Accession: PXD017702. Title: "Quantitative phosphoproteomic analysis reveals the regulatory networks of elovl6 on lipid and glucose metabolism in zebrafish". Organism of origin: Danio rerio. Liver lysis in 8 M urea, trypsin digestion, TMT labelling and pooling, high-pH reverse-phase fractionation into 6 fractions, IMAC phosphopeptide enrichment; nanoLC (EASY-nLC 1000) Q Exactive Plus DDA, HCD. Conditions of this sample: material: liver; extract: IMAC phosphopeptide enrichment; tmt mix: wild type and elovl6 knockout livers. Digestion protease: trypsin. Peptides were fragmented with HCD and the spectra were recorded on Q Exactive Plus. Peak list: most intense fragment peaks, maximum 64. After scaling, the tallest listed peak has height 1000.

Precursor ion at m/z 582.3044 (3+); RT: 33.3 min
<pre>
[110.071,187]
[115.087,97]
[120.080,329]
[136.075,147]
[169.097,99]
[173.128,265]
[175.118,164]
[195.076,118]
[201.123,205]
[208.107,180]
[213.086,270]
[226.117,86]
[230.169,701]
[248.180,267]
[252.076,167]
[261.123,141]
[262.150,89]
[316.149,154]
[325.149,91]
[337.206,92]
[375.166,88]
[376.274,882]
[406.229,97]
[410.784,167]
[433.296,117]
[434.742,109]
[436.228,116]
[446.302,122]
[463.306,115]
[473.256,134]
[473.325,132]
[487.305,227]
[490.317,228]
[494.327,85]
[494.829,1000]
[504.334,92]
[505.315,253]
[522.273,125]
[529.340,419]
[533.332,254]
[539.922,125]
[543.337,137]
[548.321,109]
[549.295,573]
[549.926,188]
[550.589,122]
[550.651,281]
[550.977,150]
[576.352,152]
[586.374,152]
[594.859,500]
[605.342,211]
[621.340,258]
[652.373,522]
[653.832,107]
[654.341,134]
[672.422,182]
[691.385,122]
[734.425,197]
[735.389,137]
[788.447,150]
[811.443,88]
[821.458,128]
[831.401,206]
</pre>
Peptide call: [Acetyl]-TSLDMS[Phospho]PASK[TMT6plex]K[TMT6plex] (confidence 99%)
Modified residues: acetylation on the N-terminus, phosphorylation on S6, a TMT 6/10/11-plex tag on K10 and a TMT 6/10/11-plex tag on K11 | Molecular formula: C66[13C]8H128N15[15N]2O26PS | Calculated monoisotopic mass: 1743.8884 Da | Precursor error: +1.7 ppm | Explained intensity: 35% | Bonds covered: 4 of 10 | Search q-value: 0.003 | From protein: Proteasome activator complex subunit 1 (psme1, Q9PTH5) | Residues: 2-12 | Residues whose order the peaks leave open: T1-S6, S9-K10
Peak identities: 494.829 -> y5^2 | 376.274 -> y1 | 230.169 -> tag ion | 652.373 -> y8-H3PO4^2 | 594.859 -> y7-H3PO4^2 | 529.340 -> y6-H3PO4^2 | 213.086 -> b2-H2O | 410.784 -> y3^2 | 316.149 -> internal SLD | 446.302 -> y4^2